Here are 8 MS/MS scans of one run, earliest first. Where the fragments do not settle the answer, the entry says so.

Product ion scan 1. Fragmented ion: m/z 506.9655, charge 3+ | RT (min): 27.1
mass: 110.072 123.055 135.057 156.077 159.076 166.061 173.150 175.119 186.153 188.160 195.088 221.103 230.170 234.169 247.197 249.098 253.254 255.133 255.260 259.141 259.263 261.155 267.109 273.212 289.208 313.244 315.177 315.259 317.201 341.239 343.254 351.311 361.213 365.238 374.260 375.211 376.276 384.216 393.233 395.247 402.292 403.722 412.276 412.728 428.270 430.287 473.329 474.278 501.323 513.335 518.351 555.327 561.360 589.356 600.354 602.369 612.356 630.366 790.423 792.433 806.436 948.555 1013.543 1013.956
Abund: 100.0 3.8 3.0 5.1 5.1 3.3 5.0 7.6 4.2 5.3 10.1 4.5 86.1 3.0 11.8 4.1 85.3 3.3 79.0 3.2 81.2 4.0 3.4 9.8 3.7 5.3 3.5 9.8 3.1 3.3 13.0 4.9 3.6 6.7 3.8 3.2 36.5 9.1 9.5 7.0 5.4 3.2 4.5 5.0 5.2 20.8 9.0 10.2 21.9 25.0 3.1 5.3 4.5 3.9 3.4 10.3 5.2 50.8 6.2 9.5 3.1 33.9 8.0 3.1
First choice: no peptide assigned
Neutral mass: 1517.875 Da

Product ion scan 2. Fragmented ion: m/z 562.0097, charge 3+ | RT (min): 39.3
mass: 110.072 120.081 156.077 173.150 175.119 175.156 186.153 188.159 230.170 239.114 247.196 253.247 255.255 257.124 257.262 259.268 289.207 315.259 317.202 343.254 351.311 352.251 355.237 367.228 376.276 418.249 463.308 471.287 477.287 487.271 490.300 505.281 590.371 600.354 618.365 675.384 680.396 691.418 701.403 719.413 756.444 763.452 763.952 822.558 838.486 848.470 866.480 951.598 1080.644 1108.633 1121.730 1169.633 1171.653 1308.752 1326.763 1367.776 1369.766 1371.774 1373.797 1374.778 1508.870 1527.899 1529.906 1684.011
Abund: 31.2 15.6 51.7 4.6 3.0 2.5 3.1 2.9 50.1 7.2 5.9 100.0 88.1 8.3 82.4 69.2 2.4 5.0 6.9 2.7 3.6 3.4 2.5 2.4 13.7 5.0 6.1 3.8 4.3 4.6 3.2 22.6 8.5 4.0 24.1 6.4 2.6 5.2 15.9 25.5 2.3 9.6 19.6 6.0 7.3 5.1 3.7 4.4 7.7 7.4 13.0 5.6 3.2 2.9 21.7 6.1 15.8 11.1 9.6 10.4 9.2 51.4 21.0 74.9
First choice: unknown
Neutral mass: 1683.007 Da

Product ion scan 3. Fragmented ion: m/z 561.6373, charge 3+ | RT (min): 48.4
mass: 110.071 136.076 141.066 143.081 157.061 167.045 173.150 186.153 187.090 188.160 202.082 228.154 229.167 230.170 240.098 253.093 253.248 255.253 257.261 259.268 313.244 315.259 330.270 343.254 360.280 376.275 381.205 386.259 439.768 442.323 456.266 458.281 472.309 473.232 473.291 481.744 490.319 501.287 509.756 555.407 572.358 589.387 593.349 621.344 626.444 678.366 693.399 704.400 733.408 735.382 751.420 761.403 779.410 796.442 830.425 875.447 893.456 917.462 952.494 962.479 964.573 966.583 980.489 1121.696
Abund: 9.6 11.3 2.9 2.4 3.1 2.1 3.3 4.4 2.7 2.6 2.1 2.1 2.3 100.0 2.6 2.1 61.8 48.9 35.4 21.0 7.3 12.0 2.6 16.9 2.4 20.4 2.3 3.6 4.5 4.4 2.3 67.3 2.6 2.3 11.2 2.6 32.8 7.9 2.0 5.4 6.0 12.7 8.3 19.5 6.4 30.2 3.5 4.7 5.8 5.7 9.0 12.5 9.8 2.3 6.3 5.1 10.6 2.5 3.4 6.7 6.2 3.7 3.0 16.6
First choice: unidentified
Neutral mass: 1681.890 Da

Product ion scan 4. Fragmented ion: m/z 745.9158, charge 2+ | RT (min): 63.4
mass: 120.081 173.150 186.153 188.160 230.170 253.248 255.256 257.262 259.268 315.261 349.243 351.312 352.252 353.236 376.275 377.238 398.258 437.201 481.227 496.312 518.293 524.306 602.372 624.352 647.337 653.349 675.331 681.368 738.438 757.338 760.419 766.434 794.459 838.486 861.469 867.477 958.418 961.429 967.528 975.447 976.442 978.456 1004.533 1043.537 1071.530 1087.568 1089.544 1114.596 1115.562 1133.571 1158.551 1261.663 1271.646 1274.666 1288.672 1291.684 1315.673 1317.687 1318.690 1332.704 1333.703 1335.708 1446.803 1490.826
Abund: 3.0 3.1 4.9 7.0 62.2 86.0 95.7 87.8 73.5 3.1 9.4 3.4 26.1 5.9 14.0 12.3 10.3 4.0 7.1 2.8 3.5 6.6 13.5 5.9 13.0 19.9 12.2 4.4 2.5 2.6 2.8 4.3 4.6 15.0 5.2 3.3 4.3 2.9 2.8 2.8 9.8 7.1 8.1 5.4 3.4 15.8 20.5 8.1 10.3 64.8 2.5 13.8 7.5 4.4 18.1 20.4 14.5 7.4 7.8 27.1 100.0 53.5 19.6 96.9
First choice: [TMT6plex]-FFELTPEK[TMT6plex] with a sodium ion in place of a proton (+21.982 Da); the site is not settled (less likely, 20%); or [TMT6plex]-FFEITPEK[TMT6plex] + a sodium ion in place of a proton (+21.982 Da) (site open) (less likely, 20%); or another sequence or form (about even, 60%)
The I/L forms fit the peaks equally well.
Neutral mass: 1489.817 Da
Assigned peaks (first sequence): parent at 1490.826; cleaved tag at 230.170; b3 at 653.349; a7 at 1087.568; y5 at 838.486; y1 at 376.275; b1 at 377.238; b7 at 1115.562; a1 at 349.243; y7 at 1114.596; b2 at 524.306; y3 at 624.352; b4 at 766.434; b5 at 867.477; imm. F at 120.081; y6 at 967.528; a2 at 496.312; a4 at 738.438

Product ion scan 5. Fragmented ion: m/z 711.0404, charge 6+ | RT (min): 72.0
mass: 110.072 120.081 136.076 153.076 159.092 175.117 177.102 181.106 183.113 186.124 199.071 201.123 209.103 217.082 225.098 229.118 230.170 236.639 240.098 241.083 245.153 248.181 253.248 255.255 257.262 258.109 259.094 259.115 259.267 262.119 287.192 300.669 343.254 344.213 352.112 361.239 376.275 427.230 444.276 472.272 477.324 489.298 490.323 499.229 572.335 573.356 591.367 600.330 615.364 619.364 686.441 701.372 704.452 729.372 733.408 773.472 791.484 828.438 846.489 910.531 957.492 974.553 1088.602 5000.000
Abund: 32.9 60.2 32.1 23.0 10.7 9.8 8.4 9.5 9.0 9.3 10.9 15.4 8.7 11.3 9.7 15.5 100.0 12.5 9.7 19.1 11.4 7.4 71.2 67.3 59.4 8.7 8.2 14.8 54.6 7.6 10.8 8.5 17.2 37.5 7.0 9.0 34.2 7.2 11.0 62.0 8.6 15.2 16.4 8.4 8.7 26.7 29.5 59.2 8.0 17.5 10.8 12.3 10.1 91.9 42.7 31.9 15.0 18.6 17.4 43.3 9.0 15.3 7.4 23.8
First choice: [TMT6plex]-GGQQEVESEEQK[TMT6plex]EGNSVLSGFNVEFLAHS[Dehydrated]LNTK[TMT6plex] (less likely, 25%); or another sequence or form (more likely than not, 75%)
Neutral mass: 4260.199 Da
Assigned peaks: cleaved tag at 230.170; b5 at 729.372; b3 at 472.272; imm. F at 120.081; b4 at 600.330; y6 at 910.531; b2 at 344.213; y1 at 376.275; imm. H at 110.072; y5 at 773.472; y3 at 591.367; y3-H2O at 573.356; b6 at 828.438; a3 at 444.276; b1 at 287.192; y4-H2O at 686.441; y4 at 704.452; b7 at 957.492; a4 at 572.335; y2 at 477.324; internal EQK[TMT6plex] at 615.364

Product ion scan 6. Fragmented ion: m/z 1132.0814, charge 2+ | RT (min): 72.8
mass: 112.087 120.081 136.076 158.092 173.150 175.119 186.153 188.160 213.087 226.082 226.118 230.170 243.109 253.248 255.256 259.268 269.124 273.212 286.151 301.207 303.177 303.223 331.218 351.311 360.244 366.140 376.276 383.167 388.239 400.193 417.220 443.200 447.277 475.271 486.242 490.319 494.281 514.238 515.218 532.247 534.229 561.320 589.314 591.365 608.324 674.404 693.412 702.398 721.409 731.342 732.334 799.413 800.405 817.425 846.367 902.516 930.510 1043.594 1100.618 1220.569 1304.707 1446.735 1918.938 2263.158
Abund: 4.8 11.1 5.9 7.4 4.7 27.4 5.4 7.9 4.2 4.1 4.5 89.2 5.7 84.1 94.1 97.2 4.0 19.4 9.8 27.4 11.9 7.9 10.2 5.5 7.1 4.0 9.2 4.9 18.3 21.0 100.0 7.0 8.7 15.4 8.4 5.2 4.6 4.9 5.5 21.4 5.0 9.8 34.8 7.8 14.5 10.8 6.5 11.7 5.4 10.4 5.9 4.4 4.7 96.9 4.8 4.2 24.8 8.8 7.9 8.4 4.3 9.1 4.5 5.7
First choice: [TMT6plex]-ASSNLDLLGFGINAEN[Deamidated]NQR (almost certain, 99%)
Chemical formula: C93[13C]4H156N27[15N]O34; Error: +1.7 ppm; Neutral mass: 2262.148 Da
Assigned peaks: y3 at 417.220; b6 at 817.425; cleaved tag at 230.170; b4 at 589.314; b1 at 301.207; y1 at 175.119; b7 at 930.510; y4 at 532.247; y3-NH3 at 400.193; a1 at 273.212; b2 at 388.239; b3 at 475.271; y2 at 303.177; b5 at 702.398; imm. F at 120.081; a5 at 674.404; y2-NH3 at 286.151; a4 at 561.320; y13 at 1446.735; b8 at 1043.594; a3 at 447.277; y11 at 1220.569; b9 at 1100.618; y1-NH3 at 158.092; a2 at 360.244; y6 at 732.334; internal NQ at 243.109; parent at 2263.158; y4-NH3 at 515.218; y4-H2O at 514.238; y7 at 846.367; imm. R-NH3 at 112.087; b6-NH3 at 800.405; b6-H2O at 799.413; b11 at 1304.707; a7 at 902.516

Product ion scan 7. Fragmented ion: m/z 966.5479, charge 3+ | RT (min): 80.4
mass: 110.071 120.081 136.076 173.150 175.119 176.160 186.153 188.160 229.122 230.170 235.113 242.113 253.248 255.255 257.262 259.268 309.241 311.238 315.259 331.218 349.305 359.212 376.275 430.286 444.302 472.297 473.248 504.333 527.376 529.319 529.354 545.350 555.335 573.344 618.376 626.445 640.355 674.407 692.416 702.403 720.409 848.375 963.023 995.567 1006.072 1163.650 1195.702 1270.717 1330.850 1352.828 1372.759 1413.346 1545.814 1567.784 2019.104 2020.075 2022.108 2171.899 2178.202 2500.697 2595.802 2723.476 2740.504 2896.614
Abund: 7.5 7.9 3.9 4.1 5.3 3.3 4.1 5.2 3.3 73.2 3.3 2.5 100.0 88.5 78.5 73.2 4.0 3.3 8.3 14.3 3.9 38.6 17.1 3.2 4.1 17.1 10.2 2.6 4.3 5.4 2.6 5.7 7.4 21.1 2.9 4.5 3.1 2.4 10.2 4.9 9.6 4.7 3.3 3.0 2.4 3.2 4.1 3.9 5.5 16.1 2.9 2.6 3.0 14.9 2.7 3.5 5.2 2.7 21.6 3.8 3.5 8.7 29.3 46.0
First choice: [TMT6plex]-ELTFPGSVQEIDK[TMT6plex]LLENQK[TMT6plex] with a sodium ion in place of a proton (+21.982 Da) (unlocalised) (highly likely, 90%)
Neutral mass: 2896.622 Da
Assigned peaks: cleaved tag at 230.170; b1 at 359.212; y15 at 2178.202; b3 at 573.344; b2 at 472.297; y1 at 376.275; b12 at 1567.784; a1 at 331.218; a4 at 692.416; b4 at 720.409; imm. F at 120.081; b3-H2O at 555.335; a3 at 545.350; y7 at 1330.850; b4-H2O at 702.403; a2 at 444.302; b13++ at 963.023; y3 at 618.376; y2 at 504.333; internal PGS at 242.113

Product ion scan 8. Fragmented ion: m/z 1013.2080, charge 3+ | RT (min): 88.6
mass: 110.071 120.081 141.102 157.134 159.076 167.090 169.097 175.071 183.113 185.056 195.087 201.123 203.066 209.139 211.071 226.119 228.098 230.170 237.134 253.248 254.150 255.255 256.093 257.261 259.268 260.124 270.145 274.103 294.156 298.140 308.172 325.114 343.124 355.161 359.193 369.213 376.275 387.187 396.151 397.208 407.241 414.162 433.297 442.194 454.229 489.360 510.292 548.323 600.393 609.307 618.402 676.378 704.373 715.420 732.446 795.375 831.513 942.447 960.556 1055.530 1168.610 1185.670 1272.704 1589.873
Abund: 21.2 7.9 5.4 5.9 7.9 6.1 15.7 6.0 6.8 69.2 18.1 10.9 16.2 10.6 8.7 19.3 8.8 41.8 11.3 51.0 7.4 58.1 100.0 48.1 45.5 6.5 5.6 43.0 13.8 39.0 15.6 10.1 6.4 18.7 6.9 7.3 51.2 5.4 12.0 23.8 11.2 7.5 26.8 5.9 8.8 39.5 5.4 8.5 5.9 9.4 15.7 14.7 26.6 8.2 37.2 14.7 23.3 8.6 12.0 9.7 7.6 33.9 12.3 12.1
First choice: DSAISATPAEVLGHVFGLSPQEVNELK[TMT6plex] (highly likely, 90%)
Chemical formula: C132[13C]4H218N33[15N]O44; Error: +1.7 ppm; Neutral mass: 3036.602 Da
Assigned peaks: b3-H2O at 256.093; b2-H2O at 185.056; y1 at 376.275; b3 at 274.103; cleaved tag at 230.170; y2 at 489.360; internal PAE at 298.140; y4 at 732.446; y8 at 1185.670; internal PAEV at 397.208; y5 at 831.513; imm. H at 110.071; internal PQ at 226.119; internal PQE at 355.161; internal GH at 195.087; b2 at 203.066; y3 at 618.402; internal PA at 169.097; internal LGH at 308.172; internal GHV at 294.156; y9 at 1272.704; y12 at 1589.873; y6 at 960.556; internal HV at 237.134; internal VLGH at 407.241; internal IS at 201.123; internal HV-CO at 209.139; internal PQEV at 454.229; y4-NH3 at 715.420; internal SA at 159.076; imm. F at 120.081; a4 at 359.193; internal IS-H2O at 183.113; internal SAT at 260.124; a2 at 175.071; internal SPQE at 442.194; y3-H2O at 600.393; internal ATP at 270.145; internal PAEVL at 510.292; internal PA-CO at 141.102; b4 at 387.187

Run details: The sample is from Lathyrus oleraceus subsp. oleraceus. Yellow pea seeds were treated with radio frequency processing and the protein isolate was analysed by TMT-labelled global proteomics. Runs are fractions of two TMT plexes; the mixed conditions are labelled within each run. Conditions of this sample: material: seed protein isolate. The digesting enzyme was trypsin. The spectra were recorded on Q Exactive.